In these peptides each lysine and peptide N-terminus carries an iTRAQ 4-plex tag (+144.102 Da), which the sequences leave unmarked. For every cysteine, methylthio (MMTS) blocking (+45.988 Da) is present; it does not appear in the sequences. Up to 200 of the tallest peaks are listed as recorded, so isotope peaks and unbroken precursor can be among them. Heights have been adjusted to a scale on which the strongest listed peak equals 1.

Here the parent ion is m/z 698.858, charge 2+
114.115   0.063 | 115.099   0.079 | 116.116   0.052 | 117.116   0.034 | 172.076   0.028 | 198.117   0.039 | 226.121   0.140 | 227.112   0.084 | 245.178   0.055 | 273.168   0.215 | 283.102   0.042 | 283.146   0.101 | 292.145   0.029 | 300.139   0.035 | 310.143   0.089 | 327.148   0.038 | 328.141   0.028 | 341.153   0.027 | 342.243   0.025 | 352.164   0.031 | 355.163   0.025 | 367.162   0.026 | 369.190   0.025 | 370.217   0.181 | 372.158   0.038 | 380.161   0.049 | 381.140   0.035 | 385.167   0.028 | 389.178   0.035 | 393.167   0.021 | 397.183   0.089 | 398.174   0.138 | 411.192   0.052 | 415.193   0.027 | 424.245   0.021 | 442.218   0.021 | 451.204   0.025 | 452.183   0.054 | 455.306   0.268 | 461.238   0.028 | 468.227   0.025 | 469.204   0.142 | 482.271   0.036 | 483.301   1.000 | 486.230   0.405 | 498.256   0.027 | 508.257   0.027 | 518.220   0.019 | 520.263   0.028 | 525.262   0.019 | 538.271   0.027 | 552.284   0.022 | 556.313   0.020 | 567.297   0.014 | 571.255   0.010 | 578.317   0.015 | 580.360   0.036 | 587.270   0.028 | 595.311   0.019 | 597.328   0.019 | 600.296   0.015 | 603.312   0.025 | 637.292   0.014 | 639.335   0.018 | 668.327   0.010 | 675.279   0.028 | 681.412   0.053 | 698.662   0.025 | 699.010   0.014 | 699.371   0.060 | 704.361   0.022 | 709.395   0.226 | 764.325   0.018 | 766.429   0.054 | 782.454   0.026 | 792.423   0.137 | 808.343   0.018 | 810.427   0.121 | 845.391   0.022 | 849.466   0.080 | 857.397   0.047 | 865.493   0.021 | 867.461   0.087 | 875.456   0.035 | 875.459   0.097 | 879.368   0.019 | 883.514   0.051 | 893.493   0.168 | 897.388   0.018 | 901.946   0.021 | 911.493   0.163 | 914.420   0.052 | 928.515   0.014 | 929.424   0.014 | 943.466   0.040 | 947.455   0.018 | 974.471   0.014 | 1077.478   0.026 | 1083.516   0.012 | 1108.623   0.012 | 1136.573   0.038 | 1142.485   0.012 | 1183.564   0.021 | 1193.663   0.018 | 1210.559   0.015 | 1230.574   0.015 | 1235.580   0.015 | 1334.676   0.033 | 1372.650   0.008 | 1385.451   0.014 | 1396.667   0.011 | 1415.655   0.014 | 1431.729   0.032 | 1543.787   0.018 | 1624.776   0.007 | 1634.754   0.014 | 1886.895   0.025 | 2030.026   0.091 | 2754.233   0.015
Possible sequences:
- GAPLPETTPQGNA (99%)
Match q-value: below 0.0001; Protein match: Magnesium and cobalt efflux protein CorC (DN052_04660, A0A2W1K6K3); Residues: 279-291; Measured neutral mass: 1395.701 Da; Order taken from the database: G1-A2, Q10-A13
Fragment assignments: 483.30 b4; 486.23 y5; 455.31 a4; 709.40 b6; 273.17 b2; 370.22 b3; 893.49 b8-H2O; 911.49 b8; 469.20 y5-NH3; 792.42 b7-H2O; 397.18 PQGN internal; 114.12 tag reporter; 116.12 tag reporter; 914.42 y9; 372.16 y4-NH3; 580.36 b5; 389.18 y4; 117.12 tag reporter; 587.27 y6; 639.34 PLPETT internal; 897.39 y9-NH3

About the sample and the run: The analysed material came from Acidithiobacillus ferrooxidans ATCC 53993. Recorded for this sample: strain: ATCC 53993; material: cells; itraq mix: control (114), adapted to 100 mM CdSO4 (115), 60 min shock in 75 mM CdSO4 (116). Proteolysis was carried out with trypsin. The instrument in this experiment was TripleTOF 5600.